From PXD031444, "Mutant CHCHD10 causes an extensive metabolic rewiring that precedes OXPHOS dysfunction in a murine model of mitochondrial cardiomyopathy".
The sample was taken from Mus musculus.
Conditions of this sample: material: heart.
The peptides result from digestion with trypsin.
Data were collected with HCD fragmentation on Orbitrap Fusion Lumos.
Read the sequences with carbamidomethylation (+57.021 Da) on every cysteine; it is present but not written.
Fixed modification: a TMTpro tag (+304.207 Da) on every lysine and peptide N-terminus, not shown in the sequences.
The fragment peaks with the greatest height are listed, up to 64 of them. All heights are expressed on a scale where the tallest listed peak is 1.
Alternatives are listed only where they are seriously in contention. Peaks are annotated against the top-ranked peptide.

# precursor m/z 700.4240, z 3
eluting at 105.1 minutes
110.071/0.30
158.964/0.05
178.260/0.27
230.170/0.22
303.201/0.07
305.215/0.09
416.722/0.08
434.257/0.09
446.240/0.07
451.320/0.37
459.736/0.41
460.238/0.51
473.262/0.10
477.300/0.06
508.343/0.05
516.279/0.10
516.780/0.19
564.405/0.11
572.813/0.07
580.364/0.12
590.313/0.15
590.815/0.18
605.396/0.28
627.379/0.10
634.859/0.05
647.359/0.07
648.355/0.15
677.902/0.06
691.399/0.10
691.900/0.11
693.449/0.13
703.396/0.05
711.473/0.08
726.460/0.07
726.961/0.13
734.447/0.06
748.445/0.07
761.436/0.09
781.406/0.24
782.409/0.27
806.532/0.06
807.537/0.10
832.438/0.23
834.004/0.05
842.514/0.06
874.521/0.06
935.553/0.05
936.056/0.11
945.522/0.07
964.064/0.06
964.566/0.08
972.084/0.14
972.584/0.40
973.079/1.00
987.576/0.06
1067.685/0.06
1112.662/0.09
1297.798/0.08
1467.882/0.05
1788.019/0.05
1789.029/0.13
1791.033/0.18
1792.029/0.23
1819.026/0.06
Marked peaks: nothing assigned
Top hit: no confident match